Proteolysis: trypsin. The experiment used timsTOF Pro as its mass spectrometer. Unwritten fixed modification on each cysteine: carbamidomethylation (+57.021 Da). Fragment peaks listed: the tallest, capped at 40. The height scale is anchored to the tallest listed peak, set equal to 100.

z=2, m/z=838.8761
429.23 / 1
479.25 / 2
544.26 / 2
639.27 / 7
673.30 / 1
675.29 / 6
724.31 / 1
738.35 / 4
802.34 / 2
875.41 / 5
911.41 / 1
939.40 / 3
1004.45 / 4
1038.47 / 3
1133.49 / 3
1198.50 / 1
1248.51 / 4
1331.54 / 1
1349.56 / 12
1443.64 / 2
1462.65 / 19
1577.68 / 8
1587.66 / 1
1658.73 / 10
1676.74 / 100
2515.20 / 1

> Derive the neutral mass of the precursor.
Evaluating 2 × (m/z − 1.00728) gives 1675.738 Da.

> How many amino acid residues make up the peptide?
Length: 15 residues.

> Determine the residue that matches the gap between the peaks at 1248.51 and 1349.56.
Measured gap 101.05 versus residue mass 101.05: a match to threonine (T).

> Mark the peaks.
479.25 [y5] | 639.27 [y6] | 738.35 [y7] | 875.41 [y8] | 1004.45 [y9] | 1133.49 [y10] | 1248.51 [y11] | 1349.56 [y12] | 675.29 [y12++] | 1462.65 [y13] | 1577.68 [y14] | 429.23 [b4] | 544.26 [b5] | 673.30 [b6] | 802.34 [b7] | 939.40 [b8] | 1038.47 [b9] | 1198.50 [b10] | 1331.54 [y12-H2O] | 911.41 [a8] | 1676.74 [precursor]

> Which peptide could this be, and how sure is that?
VDLTDEEHVCSSASK
Probability correct: 0.99
Other candidates: -

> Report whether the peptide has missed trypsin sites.
No missed cleavages.

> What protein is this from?
Uncharacterized protein (A0A8C9XGN0, Sander lucioperca), residues 855 to 869 (not unique: other genes encoding it, 8).